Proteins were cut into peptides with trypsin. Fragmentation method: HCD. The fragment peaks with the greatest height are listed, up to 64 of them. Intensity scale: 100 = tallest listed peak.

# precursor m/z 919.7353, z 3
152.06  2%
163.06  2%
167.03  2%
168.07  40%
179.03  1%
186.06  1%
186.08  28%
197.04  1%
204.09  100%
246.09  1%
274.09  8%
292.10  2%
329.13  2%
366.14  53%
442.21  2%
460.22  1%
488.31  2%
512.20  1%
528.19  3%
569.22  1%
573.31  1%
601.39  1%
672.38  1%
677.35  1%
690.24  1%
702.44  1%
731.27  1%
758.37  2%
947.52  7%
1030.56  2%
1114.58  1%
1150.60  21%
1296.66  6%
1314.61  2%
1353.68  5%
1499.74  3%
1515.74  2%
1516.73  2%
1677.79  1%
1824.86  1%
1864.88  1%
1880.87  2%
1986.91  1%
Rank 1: NMTLLVEK plus an N-glycan near 1810 Da; its composition is open [fairly confident, 90%]
Neutral mass: 2756.184 Da
Ion assignments:
- ox HexNAc-2H2O, 168.07
- ox HexNAc-H2O, 186.08
- ox HexNAc, 204.09
- b2, 246.09
- b3-H2O, 329.13
- ox HexHexNAc, 366.14
- b4-H2O, 442.21
- b4, 460.22
- y4, 488.31
- ox HexHexNAcFuc, 512.20
- ox Hex2HexNAc, 528.19
- b5, 573.31
- y5, 601.39
- b6, 672.38
- Y2++, 677.35
- y6, 702.44
- Y3++, 758.37
- Y0, 947.52
- Y1, 1150.60
- Y1+Fuc, 1296.66
- Y2, 1353.68
- Y2+Fuc, 1499.74
- Y3, 1515.74
- Y3 iso1, 1516.73
- Y4, 1677.79